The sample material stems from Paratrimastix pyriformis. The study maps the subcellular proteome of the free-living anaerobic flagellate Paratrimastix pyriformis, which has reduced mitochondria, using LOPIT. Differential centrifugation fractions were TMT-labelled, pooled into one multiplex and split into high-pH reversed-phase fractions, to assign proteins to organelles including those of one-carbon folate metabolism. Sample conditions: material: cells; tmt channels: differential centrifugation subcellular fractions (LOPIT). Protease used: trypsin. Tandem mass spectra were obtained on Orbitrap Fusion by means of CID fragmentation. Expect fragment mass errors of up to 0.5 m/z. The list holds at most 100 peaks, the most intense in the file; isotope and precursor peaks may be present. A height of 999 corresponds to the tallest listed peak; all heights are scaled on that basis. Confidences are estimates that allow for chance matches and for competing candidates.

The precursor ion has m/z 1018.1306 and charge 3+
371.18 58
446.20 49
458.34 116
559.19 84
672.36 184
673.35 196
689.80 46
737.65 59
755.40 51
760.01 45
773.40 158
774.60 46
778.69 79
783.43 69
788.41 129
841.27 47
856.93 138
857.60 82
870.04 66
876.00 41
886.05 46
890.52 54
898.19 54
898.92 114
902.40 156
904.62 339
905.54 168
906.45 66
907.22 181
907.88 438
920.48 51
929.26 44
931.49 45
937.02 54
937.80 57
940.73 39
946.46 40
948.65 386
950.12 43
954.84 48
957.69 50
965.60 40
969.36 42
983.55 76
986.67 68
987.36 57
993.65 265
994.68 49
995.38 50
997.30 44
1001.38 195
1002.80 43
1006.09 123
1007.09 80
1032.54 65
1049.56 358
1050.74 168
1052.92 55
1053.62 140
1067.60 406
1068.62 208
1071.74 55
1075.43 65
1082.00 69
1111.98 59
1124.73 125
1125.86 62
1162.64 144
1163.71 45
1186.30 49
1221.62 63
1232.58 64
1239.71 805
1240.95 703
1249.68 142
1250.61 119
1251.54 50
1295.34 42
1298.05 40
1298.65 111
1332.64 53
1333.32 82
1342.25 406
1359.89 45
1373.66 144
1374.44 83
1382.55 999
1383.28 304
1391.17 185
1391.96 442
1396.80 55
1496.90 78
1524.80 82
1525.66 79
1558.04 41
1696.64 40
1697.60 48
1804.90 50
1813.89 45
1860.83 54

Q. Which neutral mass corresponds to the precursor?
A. First m/z − 1.00728, then × 3: 3051.370 Da.

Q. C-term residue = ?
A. Arginine (R)

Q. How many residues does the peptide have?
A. The peptide has 24 residues.

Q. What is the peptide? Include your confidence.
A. [TMT6plex]-TDLITMYGDPC[Carbamidomethyl]C[Carbamidomethyl]FSLTC[Carbamidomethyl]DTNSVPR
Conf.: secure, 99%

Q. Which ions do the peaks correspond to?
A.
446.20,b2
458.34,y4
672.36,b4
673.35,y6
773.40,b5
774.60,b5 iso1
788.41,y7
902.40,b13^2
904.62,b6
905.54,b6 iso1
907.88,y15^2
931.49,y8-NH3
937.02,b14-H2O^2
948.65,y8
993.65,y17^2 or b15-H2O^2
1032.54,y9-NH3
1049.56,y9
1050.74,y9 iso1
1067.60,b7
1068.62,b7 iso1
1124.73,b8
1125.86,b8 iso1
1162.64,y10
1163.71,y10 iso1
1221.62,b9-H2O
1239.71,b9
1249.68,y11
1250.61,y11 iso1
1332.64,b21-H2O^2
1391.17,b22^2
1396.80,y12
1496.90,b11
1813.89,y15

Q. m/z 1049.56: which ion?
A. The peak at m/z 1049.56 is y9: the last 9 residues (TCDTNSVPR), charge 1+.

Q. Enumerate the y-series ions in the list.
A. y4, y6, y7, y8, y9, y10, y11, y12 and y15.

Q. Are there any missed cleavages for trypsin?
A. Count: 0.